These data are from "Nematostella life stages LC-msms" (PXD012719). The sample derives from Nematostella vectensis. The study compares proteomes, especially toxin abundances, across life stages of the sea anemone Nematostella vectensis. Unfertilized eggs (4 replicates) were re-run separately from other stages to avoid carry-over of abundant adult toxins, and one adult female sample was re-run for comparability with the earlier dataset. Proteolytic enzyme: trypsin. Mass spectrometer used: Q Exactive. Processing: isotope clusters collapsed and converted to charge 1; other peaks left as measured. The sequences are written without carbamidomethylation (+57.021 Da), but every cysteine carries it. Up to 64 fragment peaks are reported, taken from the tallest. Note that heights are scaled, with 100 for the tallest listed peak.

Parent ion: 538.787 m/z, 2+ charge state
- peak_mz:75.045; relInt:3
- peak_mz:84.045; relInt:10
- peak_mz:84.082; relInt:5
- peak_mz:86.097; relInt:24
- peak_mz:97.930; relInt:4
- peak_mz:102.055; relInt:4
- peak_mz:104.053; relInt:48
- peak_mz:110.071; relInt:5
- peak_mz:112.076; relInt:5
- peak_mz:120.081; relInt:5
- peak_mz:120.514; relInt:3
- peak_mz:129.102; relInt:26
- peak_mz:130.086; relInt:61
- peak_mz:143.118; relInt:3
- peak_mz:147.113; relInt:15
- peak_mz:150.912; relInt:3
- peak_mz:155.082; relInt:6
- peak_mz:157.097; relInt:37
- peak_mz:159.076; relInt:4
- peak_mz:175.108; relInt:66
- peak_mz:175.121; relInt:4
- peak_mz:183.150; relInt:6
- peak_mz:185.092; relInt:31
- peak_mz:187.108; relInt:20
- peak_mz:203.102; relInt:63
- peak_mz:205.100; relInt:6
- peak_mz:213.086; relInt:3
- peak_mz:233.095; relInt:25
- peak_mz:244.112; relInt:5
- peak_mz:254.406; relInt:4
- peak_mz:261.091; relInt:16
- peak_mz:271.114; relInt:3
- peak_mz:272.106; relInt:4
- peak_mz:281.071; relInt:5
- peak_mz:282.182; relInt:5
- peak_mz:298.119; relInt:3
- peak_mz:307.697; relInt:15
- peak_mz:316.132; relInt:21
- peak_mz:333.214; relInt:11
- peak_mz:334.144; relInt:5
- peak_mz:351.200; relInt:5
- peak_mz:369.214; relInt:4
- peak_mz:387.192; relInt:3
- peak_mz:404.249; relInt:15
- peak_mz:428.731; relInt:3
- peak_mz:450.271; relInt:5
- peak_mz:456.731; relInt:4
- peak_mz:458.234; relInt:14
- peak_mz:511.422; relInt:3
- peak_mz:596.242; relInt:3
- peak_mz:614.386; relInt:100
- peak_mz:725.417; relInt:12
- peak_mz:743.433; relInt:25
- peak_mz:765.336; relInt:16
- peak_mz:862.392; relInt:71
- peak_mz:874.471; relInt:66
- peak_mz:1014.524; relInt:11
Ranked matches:
#1 TTMEPIASVK	99%
Mods: none
Elemental formula: C46H81N11O16S
Backbone bonds with an ion: 6 of 9
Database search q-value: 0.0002
Precursor neutral mass: 1075.559 Da
Fragment annotation: 84.045 imm. E-H2O | 84.082 imm. K-NH3 | 86.097 imm. L/I | 102.055 imm. E | 104.053 imm. M | 129.102 y1-H2O | 130.086 y1-NH3 | 147.113 y1 | 159.076 internal AS | 175.108 a2 | 185.092 b2-H2O | 187.108 internal SV | 203.102 b2 | 205.100 internal TM-CO | 233.095 internal TM | 261.091 internal ME | 282.182 internal PIA | 307.697 y6^2+ | 316.132 b3-H2O | 333.214 y3 | 334.144 b3 | 369.214 internal PIAS | 404.249 y4 | 428.731 y8-H2O^2+ | 614.386 y6 | 725.417 y7-H2O | 743.433 y7 | 874.471 y8